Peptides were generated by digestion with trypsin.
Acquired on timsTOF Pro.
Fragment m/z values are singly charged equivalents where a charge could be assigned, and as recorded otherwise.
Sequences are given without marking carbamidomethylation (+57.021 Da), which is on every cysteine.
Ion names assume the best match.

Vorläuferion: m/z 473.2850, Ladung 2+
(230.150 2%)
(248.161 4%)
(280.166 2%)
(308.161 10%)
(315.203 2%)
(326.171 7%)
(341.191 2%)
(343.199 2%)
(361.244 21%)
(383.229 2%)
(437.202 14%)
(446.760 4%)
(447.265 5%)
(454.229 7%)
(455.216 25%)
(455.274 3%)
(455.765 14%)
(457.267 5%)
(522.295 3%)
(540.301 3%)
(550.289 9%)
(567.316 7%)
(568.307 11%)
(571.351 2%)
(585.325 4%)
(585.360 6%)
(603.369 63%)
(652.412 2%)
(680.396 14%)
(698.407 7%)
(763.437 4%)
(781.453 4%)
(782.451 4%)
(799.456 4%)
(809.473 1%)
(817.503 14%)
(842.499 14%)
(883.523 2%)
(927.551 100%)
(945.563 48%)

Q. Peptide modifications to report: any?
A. Yes. Mods: hydroxyisobutyrylation on K2.

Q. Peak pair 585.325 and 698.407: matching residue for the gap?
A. The spacing comes out at 113.082. That corresponds to leucine or isoleucine (L/I), residue mass 113.084.

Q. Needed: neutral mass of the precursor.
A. Take the m/z, subtract 1.00728, multiply what remains by 2, and you get 944.555 Da.

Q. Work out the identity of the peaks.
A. 248.161 [y2+ +TK] | 361.244 [y3+ +L] | 603.369 [y5+ +EI] | 817.503 [y6+ +K(hib)] | 343.199 [b2+ +QK(hib)] | 585.325 [b4+ +EI] | 698.407 [b5+ +L] | 799.456 [b6+ +T] | 230.150 [y2-H2O+] | 585.360 [y5-H2O+] | 326.171 [b2-NH3+] | 454.229 [b3-H2O+] | 455.216 [b3-NH3+] | 567.316 [b4-H2O+] | 680.396 [b5-H2O+] | 341.191 [b5-NH3++] | 781.453 [b6-H2O+] | 315.203 [a2+] | 945.563 [precursor+] | 457.267 [internal-K(hib)EI]

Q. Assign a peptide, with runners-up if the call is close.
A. QK(hib)EILTK 90%